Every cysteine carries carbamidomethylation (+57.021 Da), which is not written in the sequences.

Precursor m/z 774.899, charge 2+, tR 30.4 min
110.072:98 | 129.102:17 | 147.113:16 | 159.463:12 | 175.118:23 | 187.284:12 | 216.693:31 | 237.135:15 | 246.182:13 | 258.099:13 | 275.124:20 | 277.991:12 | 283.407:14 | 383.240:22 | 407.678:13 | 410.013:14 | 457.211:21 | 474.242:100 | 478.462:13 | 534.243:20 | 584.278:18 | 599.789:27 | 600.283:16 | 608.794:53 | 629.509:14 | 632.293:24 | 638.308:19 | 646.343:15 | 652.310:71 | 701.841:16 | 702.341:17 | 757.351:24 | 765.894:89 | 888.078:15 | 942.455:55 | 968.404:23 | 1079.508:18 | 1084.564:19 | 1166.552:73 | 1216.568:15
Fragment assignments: no assignments
Possible peptides: no confident match

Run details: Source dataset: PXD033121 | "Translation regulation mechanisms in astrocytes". The origin of the sample is Mus musculus. Astrocyte polyribosome-associated proteins were identified by translating ribosome affinity purification (anti-GFP pull-down) from brains of BacTRAP mice expressing eGFP-tagged ribosomal protein L10a in astrocytes (Aldh1l1 promoter). Wild-type mouse brains processed the same way serve as negative controls; five biological replicates per genotype. Enzyme used for proteolysis: trypsin. The spectra come from Q Exactive HF, and fragmentation was by HCD.